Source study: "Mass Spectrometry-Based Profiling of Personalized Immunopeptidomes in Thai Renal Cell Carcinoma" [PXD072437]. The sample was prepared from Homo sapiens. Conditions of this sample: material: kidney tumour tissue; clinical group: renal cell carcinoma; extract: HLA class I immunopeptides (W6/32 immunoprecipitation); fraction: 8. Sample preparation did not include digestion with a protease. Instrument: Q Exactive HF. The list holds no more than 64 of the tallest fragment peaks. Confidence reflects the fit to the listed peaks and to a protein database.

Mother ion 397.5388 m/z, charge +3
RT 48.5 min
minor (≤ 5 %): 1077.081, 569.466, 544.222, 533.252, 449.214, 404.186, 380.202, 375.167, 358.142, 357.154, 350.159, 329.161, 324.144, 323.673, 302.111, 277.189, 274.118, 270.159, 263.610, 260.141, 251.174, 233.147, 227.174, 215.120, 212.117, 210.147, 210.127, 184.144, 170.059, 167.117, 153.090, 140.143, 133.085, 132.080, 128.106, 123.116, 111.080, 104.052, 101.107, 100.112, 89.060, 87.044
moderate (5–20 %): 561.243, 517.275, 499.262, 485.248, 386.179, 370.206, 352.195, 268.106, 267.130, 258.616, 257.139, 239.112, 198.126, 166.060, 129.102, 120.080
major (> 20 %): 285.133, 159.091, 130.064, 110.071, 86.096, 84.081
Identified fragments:
233.15 → y2+ +TI
370.21 → y3+ +H
517.28 → y4+ +F
260.14 → b2+ +KM
375.17 → b3+ +D
561.24 → b4+ +W
352.20 → y3-H2O+
499.26 → y4-H2O+
357.15 → b3-H2O+
358.14 → b3-NH3+
544.22 → b4-NH3+
101.11 → a1+
533.25 → a4+
386.18 → FHT internal
84.08 → K-NH3 immonium
86.10 → L/I immonium
104.05 → M immonium
110.07 → H immonium
120.08 → F immonium
159.09 → W immonium
Likeliest peptide: KMDWIFHTI 99%
Calculated mass: 1189.5954 Da
Precursor mass error: -0.7 ppm
Intensity explained: 51%
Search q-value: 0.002
Organism: Homo sapiens
Stretches of unproven order: K1-M2, T8-I9